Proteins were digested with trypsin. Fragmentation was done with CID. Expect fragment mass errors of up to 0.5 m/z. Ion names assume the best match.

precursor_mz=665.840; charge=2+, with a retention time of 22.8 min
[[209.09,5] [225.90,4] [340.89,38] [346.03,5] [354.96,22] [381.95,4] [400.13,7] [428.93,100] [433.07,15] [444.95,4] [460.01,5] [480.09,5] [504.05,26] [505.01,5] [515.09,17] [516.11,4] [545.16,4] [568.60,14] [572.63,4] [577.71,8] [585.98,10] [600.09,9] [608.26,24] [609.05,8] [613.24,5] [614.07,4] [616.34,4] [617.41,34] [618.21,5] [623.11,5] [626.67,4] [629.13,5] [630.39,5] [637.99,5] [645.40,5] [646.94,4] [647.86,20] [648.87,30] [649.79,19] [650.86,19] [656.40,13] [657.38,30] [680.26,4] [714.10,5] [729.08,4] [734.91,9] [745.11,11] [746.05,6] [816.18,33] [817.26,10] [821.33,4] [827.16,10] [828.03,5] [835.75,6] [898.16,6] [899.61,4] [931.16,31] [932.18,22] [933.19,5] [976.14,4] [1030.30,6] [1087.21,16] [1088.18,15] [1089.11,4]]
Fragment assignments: y4 346.03 | y5 +S 433.07 | y6 +A 504.05 | y7 +I 617.41 | y8 +Q 745.11 | y9 +A 816.18 | y10 +D 931.16 | y11 +V 1030.30 | y12 +G 1087.21 | y13++ +K 608.26 | b4 400.13 | b5 +D 515.09 | b6 +A 585.98 | b7 +Q 714.10 | b8 +I 827.16 | b9 +A 898.16 | y7-NH3 600.09 | b2-H2O 225.90 | b4-H2O 381.95 | prec-H2O++ 656.40 | y6 iso1 505.01 | b5 iso1 516.11 | y7 iso1 618.21 | y8 iso1 746.05 | y9 iso1 817.26 | b8 iso1 828.03 | y10 iso1 932.18
Shortlist:
1) DKGVDAQIASGGGR, firm
Modifications: none
Theoretical neutral mass: 1329.6637 Da
Share of listed intensity explained: 44%
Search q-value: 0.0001
Observed mass: 1329.665 Da
Stretches of unproven order: G11-R14